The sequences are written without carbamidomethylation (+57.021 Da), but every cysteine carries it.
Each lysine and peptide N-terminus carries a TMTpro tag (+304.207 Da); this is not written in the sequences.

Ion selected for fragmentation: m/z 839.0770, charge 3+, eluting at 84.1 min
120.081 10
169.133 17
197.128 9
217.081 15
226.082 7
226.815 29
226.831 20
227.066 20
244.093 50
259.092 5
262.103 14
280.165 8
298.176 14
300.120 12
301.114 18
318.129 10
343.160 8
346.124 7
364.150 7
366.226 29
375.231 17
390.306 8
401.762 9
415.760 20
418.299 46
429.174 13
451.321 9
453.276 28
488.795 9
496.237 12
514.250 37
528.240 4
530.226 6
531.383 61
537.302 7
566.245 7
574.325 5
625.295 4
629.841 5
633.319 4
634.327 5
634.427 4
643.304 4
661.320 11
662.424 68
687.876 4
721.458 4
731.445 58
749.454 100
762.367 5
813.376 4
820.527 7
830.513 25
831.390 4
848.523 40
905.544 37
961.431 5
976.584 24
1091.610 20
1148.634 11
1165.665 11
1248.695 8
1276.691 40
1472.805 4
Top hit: LLMSVGADGQPVTTDFTSEEN - high
Formula: C101[13C]7H172N24[15N]2O40S; Theoretical neutral mass: 2514.2120 Da; Precursor mass error: -1.1 ppm; Intensity explained: 73%; Backbone bonds with an ion: 12 of 20; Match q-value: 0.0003; Protein: Exodeoxyribonuclease 7 small subunit (xseB, Q6MR96); Protein positions: 54-74
Assignments: 120.081 -> imm(F); 169.133 -> internal PV-CO; 197.128 -> internal PV; 217.081 -> internal TD; 244.093 -> y2-H2O; 259.092 -> internal EE; 262.103 -> y2; 280.165 -> internal PVT-H2O; 298.176 -> internal PVT; 300.120 -> internal TTD-H2O; 301.114 -> internal DGQ; 318.129 -> internal TTD; 343.160 -> internal VGAD; 346.124 -> internal SEE; 364.150 -> internal TDF; 390.306 -> a1; 418.299 -> b1; 514.250 -> internal PVTTD; 531.383 -> b2; 634.427 -> a3; 661.320 -> internal PVTTDF; 662.424 -> b3; 721.458 -> a4; 731.445 -> b4-H2O; 749.454 -> b4; 820.527 -> a5; 830.513 -> b5-H2O; 848.523 -> b5; 905.544 -> b6; 976.584 -> b7; 1091.610 -> b8; 1148.634 -> b9; 1248.695 -> a10; 1276.691 -> b10; 1472.805 -> b12

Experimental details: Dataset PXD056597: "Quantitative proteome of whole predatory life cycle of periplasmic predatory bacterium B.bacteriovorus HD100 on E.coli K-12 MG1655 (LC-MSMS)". This sample is of Bdellovibrio bacteriovorus HD100 origin. Experimental condition: strain: HD100 and K-12 MG1655; material: cell pellet; genotype: wild type; medium: Ca/HEPES buffer. Enzymatic digestion was performed using trypsin. The instrument used was Orbitrap Fusion Lumos.